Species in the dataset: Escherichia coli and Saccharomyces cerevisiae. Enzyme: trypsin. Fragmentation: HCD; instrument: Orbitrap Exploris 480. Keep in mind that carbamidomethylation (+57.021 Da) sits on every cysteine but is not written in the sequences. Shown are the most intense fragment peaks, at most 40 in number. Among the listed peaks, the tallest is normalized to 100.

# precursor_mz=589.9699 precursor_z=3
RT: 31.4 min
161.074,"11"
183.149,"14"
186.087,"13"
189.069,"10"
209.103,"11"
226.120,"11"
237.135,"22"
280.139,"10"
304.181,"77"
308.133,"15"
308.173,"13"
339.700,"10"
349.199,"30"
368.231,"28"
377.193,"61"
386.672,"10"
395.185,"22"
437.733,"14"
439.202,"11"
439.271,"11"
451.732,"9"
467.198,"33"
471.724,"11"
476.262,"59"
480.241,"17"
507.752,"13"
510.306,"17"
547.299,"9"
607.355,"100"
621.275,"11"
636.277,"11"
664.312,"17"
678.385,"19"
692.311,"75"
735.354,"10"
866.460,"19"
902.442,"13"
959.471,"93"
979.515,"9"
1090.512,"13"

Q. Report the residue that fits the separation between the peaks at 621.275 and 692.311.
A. It works out to 71.036, which fits alanine (A) (residue mass 71.037).

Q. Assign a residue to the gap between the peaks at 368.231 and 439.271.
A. The observed gap, 71.040, agrees with the residue mass of alanine (A), 71.037.

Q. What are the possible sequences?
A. ANSGHPGAPLGMAPAAHVL
ID confidence: 0.99

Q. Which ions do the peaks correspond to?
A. 368.231: y3, 439.271: y4, 510.306: y5, 607.355: y6, 304.181: y6++, 678.385: y7, 339.700: y7++, 866.460: y9, 186.087: b2, 467.198: b5, 621.275: b7, 692.311: b8, 395.185: b9++, 902.442: b10, 451.732: b10++, 959.471: b11, 480.241: b11++, 1090.512: b12, 386.672: b9-NH3++, 471.724: b11-NH3++, 439.202: a5, 664.312: a8, 161.074: int(GM-CO), 189.069: int(GM), 209.103: int(AH), 226.120: int(PGA), 237.135: int(HV), 280.139: int(AAH), 308.173: int(AHV), 377.193: int(PAAH), 476.262: int(PAAHV)

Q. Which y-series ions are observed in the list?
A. y3, y4, y5, y6, y7 and y9.

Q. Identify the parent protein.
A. Transketolase 1 (TKL1, P23254, Saccharomyces cerevisiae), residues 26 to 44.